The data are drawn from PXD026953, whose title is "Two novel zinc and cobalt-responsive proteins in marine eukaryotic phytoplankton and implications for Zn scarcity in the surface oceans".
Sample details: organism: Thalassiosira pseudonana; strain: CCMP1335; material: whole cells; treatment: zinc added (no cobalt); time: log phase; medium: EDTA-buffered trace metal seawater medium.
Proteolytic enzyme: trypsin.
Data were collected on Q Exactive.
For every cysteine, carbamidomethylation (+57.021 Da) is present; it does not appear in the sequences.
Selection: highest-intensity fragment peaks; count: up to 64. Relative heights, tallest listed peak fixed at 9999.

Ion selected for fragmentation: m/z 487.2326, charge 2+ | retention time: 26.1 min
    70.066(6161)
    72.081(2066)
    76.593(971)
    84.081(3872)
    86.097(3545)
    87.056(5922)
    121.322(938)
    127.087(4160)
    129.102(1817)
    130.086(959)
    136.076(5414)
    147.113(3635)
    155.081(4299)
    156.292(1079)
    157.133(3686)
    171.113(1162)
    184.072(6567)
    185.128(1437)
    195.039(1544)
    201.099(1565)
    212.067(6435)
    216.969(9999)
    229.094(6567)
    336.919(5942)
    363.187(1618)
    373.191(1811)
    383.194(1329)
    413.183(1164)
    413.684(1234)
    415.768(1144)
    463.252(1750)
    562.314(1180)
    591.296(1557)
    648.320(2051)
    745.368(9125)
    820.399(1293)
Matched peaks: 70.066 is imm P | 84.081 is imm K-NH3 | 86.097 is imm L/I | 87.056 is a1 | 127.087 is internal PG-CO | 129.102 is y1-H2O | 130.086 is y1-NH3 | 147.113 is y1 | 155.081 is internal PG | 171.113 is internal GL | 201.099 is a2 | 212.067 is b2-NH3 | 229.094 is b2 | 363.187 is y3 | 373.191 is y7^2 | 383.194 is internal PGLD | 591.296 is y5 | 648.320 is y6 | 745.368 is y7
Call: NNPGLDTDK 0.99
Modifications: none; Calculated monoisotopic mass: 972.4512 Da; Precursor mass error: -0.6 ppm; Explained intensity: 59%; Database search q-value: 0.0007; Source protein: phosphoenolpyruvate carboxylase (PEPC2, W8VLS4); Precursor neutral mass: 972.451 Da; Order not shown by the fragments: L5-D6, T7-D8